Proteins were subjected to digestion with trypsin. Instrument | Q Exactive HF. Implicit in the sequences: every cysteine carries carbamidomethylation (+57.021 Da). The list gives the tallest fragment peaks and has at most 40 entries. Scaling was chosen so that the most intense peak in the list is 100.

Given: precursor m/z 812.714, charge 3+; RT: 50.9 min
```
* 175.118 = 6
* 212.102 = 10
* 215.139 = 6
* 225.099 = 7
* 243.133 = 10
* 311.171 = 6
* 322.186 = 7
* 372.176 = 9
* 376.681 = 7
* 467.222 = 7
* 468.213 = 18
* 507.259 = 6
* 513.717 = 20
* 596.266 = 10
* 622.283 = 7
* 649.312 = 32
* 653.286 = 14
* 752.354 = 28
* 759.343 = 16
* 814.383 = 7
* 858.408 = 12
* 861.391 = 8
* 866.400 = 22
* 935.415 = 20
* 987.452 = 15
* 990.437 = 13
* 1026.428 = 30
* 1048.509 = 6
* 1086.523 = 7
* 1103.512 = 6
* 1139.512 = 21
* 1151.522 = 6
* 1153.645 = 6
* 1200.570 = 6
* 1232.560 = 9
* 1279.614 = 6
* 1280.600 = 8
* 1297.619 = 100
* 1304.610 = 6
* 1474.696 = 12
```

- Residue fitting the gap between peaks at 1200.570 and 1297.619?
  Between the peaks lies a gap of 97.049, matching proline (P), for which the residue mass is 97.053.

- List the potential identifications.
  HSEIEGVNCIPNVEVHDCSLK - 0.99

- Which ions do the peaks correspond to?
  int(PN) (212.102) | int(EI-28) (215.139) | b(2) (225.099) | int(EI) (243.133) | int(PNV) (311.171) | int(EIE) (372.176) | b(7)^2 (376.681) | b(4) (467.222) | y(4) (507.259) | b(9)^2 (513.717) | b(5) (596.266) | y(5) (622.283) | y(11)^2 (649.312) | b(6) (653.286) | b(7) (752.354) | y(6) (759.343) | y(7) (858.408) | b(8) (866.400) | y(8) (987.452) | b(9) (1026.428) | y(9) (1086.523) | b(10) (1139.512) | y(10) (1200.570) | y(11)-18 (1279.614) | y(11)-17 (1280.600) | y(11) (1297.619)

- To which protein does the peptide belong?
  Apoptosis-inducing factor 1, mitochondrial (A0A7M7GBC5), residues 435 to 455; number of other genes with the same peptide: 1.